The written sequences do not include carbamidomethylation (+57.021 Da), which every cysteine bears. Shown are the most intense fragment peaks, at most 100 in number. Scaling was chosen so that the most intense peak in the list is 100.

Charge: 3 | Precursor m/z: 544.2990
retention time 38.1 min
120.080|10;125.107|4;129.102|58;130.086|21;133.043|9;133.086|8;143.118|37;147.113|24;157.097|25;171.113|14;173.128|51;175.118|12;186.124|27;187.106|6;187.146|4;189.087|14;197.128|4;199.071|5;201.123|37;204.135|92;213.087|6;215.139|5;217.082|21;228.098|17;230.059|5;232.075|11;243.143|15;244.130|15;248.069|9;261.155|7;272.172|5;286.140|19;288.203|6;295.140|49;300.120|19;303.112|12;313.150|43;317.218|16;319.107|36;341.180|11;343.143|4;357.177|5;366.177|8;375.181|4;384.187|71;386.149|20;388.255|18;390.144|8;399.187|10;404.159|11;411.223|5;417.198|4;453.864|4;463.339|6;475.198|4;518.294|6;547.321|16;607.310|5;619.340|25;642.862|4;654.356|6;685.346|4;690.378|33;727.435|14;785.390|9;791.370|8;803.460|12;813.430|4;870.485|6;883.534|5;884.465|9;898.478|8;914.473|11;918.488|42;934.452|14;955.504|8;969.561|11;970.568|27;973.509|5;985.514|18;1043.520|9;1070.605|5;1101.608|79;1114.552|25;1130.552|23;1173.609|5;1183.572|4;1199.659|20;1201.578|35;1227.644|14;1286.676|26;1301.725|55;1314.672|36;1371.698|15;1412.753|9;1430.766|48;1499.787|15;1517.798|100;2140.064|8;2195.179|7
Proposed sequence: ISETVMSRPLEAIGK, confident
Modifications: none | Chemical formula: C70H123N19O23S | Calculated monoisotopic mass: 1629.8760 Da | Explained intensity: 43% | Bonds covered: 11 of 14 | Residues the ladder does not order: T4-V5, P9-E11
Annotated peaks: 147.11: y1, 204.14: y2, 317.22: y3, 388.26: y4, 727.44: y7, 883.53: y8, 970.57: y9, 1101.61: y10, 1301.73: y12, 1430.77: y13, 1517.80: y14, 201.12: b2, 1314.67: b12, 129.10: y1-H2O, 130.09: y1-NH3, 186.12: y2-H2O, 187.11: y2-NH3, 1412.75: y13-H2O, 1499.79: y14-H2O, 173.13: a2, 1286.68: a12, 375.18: internal-MSR, 411.22: internal-PLEA, 417.20: internal-SETV

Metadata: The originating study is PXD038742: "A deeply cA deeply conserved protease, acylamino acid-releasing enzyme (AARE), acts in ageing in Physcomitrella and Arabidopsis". Experimental condition: organism: Physcomitrella patens. The protease used was trypsin. The mass spectrometer was Q Exactive.